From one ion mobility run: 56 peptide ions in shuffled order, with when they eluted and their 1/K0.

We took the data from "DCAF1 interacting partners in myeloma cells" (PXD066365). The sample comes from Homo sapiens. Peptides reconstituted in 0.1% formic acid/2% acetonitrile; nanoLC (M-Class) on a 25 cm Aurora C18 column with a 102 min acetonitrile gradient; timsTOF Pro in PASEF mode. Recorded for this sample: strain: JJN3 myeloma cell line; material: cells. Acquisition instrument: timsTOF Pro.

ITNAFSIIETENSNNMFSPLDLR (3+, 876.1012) RT 109.6 min; 1/K0 = 0.949
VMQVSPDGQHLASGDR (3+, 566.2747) RT 45.9 min; 1/K0 = 0.820
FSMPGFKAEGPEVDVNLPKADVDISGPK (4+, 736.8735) RT 93.9 min; 1/K0 = 0.986
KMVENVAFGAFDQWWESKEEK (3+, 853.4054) RT 96.0 min; 1/K0 = 1.065
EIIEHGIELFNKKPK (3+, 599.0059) RT 60.4 min; 1/K0 = 0.851
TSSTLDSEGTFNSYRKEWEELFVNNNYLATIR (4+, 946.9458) RT 108.6 min; 1/K0 = 1.080
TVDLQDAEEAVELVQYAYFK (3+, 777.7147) RT 113.7 min; 1/K0 = 1.016
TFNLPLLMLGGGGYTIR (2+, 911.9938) RT 111.3 min; 1/K0 = 1.122
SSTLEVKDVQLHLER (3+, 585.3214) RT 63.7 min; 1/K0 = 0.862
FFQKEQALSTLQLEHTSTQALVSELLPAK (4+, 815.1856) RT 102.0 min; 1/K0 = 1.044
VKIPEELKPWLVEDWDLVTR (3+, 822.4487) RT 106.2 min; 1/K0 = 0.957
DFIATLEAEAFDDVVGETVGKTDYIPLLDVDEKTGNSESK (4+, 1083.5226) RT 118.6 min; 1/K0 = 1.037
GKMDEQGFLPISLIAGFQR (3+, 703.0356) RT 107.0 min; 1/K0 = 0.893
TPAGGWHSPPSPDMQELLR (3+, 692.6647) RT 83.1 min; 1/K0 = 0.850
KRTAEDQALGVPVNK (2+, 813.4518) RT 108.5 min; 1/K0 = 1.060
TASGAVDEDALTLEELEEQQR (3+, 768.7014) RT 90.0 min; 1/K0 = 0.946
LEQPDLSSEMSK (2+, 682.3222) RT 58.5 min; 1/K0 = 0.946
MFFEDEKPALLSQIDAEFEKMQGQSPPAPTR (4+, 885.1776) RT 106.8 min; 1/K0 = 1.052
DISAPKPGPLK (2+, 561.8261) RT 46.1 min; 1/K0 = 0.878
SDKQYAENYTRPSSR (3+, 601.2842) RT 32.9 min; 1/K0 = 0.848
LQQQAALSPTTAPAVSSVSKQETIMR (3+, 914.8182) RT 72.9 min; 1/K0 = 1.009
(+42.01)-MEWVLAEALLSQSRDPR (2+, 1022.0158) RT 116.5 min; 1/K0 = 1.309
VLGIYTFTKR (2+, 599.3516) RT 65.8 min; 1/K0 = 0.950
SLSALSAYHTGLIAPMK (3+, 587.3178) RT 81.9 min; 1/K0 = 0.823
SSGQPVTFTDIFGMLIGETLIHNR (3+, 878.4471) RT 118.2 min; 1/K0 = 1.085
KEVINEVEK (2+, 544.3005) RT 68.1 min; 1/K0 = 0.872
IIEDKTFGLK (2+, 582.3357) RT 53.5 min; 1/K0 = 0.906
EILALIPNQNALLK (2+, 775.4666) RT 98.1 min; 1/K0 = 1.057
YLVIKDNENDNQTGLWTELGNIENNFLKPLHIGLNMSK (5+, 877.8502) RT 114.4 min; 1/K0 = 1.038
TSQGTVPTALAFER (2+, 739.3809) RT 70.4 min; 1/K0 = 0.973
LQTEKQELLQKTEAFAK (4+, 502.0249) RT 60.6 min; 1/K0 = 0.824
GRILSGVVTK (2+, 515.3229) RT 39.7 min; 1/K0 = 0.852
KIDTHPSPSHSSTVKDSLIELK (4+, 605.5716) RT 49.8 min; 1/K0 = 0.893
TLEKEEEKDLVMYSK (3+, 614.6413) RT 55.2 min; 1/K0 = 0.863
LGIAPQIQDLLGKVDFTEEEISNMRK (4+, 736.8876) RT 109.3 min; 1/K0 = 0.966
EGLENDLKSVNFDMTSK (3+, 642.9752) RT 82.1 min; 1/K0 = 0.840
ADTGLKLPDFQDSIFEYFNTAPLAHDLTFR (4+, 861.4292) RT 114.7 min; 1/K0 = 0.994
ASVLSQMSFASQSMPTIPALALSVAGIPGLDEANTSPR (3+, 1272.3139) RT 117.6 min; 1/K0 = 1.240
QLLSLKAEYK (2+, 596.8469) RT 55.4 min; 1/K0 = 0.934
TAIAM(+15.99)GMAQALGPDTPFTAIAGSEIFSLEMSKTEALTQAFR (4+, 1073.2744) RT 117.2 min; 1/K0 = 1.242
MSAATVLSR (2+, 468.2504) RT 49.0 min; 1/K0 = 0.800
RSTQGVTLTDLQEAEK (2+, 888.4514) RT 57.3 min; 1/K0 = 1.096
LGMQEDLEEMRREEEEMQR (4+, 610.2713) RT 82.1 min; 1/K0 = 0.826
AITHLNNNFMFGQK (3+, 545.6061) RT 67.5 min; 1/K0 = 0.781
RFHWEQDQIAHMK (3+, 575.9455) RT 51.4 min; 1/K0 = 0.843
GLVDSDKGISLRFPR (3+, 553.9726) RT 73.0 min; 1/K0 = 0.855
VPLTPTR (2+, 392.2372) RT 36.7 min; 1/K0 = 0.757
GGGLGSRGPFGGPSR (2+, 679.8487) RT 54.9 min; 1/K0 = 0.994
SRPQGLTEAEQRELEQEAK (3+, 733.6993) RT 53.1 min; 1/K0 = 0.940
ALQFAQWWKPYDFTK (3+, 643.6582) RT 100.4 min; 1/K0 = 0.896
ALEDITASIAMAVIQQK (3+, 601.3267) RT 108.9 min; 1/K0 = 0.922
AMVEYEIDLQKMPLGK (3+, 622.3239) RT 89.5 min; 1/K0 = 0.872
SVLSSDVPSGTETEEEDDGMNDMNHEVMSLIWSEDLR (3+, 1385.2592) RT 109.4 min; 1/K0 = 1.219
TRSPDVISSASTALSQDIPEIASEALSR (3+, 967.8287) RT 107.4 min; 1/K0 = 1.051
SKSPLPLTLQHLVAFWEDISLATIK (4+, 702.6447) RT 118.6 min; 1/K0 = 0.953
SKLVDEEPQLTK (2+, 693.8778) RT 47.2 min; 1/K0 = 0.961